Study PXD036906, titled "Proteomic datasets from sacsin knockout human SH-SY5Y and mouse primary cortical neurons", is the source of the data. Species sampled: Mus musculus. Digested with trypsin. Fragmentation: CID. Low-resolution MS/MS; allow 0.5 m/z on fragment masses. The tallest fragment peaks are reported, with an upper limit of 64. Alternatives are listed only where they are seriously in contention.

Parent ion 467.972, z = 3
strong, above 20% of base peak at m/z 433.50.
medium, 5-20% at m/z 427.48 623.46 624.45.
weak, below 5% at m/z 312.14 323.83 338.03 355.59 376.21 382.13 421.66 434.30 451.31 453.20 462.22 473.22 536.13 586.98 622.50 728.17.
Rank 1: (tmt)-SK(tmt)PASPK(tmt)
Conf.: very likely, 90%
Modified residues: a TMT 6/10/11-plex tag on the N-terminus, a TMT 6/10/11-plex tag on K2 and a TMT 6/10/11-plex tag on K7
Elemental formula: C55[13C]12H115N12[15N]3O16
Bond coverage: 1 of 6
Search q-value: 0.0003
Neutral mass: 1400.894 Da
Peak identities: 421.66 b4 2+ | 462.22 precursor-H2O 3+